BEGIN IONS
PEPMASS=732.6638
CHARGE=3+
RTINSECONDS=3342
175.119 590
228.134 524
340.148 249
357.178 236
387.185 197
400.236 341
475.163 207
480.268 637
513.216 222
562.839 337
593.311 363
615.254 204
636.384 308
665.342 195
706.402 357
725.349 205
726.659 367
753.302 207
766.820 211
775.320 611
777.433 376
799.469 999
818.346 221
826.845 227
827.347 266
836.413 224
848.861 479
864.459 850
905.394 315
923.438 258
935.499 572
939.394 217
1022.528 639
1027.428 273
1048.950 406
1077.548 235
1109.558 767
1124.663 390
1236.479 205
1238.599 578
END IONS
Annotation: 175.119 y1, 480.268 y4, 665.342 y6, 836.413 y8, 923.438 y9, 775.320 y14 2+, 848.861 y15 2+, 905.394 y16 2+, 1048.950 y19 2+, 387.185 b4, 726.659 parent-H2O 3+
Putative peptide: VGTEIFPNEFTSGNGQPAHR with a calcium ion in place of two protons (+37.947 Da) (unlocalised)
Est. probability: 0.40
Close rivals: other 0.60
Measured neutral mass: 2194.970 Da

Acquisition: The sample was taken from Nasonia vitripennis. Proteins were digested with trypsin. The spectra were recorded on Q Exactive HF.